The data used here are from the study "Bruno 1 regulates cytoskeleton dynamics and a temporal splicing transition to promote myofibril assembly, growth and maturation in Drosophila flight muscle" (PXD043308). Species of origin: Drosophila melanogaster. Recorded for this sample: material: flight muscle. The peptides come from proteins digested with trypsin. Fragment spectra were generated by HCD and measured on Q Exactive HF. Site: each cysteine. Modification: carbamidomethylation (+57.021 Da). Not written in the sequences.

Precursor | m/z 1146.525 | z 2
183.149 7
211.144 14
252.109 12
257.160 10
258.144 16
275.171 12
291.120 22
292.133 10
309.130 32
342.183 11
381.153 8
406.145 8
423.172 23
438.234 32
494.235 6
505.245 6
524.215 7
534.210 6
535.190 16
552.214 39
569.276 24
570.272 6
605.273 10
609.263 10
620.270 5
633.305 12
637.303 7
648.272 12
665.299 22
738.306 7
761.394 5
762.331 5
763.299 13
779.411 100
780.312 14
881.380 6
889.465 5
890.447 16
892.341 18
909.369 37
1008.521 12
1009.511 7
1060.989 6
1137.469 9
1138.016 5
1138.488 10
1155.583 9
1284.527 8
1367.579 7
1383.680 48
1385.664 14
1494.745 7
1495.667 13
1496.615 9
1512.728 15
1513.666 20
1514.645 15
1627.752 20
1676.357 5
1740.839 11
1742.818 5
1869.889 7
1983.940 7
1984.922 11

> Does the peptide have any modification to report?
No, there is none to report.

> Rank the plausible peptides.
NGHNEIDEPMFTQPLMYQK, 0.99

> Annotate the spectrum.
y2 = 275.171 | y3 = 438.234 | y4 = 569.276 | y6 = 779.411 | y8 = 1008.521 | y9 = 1155.583 | y11 = 1383.680 | y12 = 1512.728 | y13 = 1627.752 | y14 = 1740.839 | y15 = 1869.889 | y16 = 1983.940 | y17^2 = 1060.989 | b3 = 309.130 | b4 = 423.172 | b5 = 552.214 | b6 = 665.299 | b8 = 909.369 | b10 = 1137.469 | b11 = 1284.527 | y2-H2O = 257.160 | y2-NH3 = 258.144 | y7-NH3 = 890.447 | b3-H2O = 291.120 | b4-NH3 = 406.145 | b5-H2O = 534.210 | b5-NH3 = 535.190 | b6-NH3 = 648.272 | b7-NH3 = 763.299 | b8-NH3 = 892.341 | b12-H2O = 1367.579 | b13-NH3 = 1496.615 | a6 = 637.303 | a8 = 881.380 | precursor-NH3^2 = 1138.016 | internal-PL-CO = 183.149 | internal-PL = 211.144 | internal-HN = 252.109 | internal-PLM = 342.183 | internal-HNE = 381.153 | internal-HNEI = 494.235 | internal-PLMY = 505.245 | internal-PMFTQ = 605.273 | internal-PLMYQ = 633.305

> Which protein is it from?
2-oxoglutarate dehydrogenase, mitochondrial (Ogdh1, A8JNU6), residues 505 to 523.

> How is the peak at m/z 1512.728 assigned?
The annotation at m/z 1512.728 is y12, which stands for the last 12 residues (EPMFTQPLMYQK), charge 1+.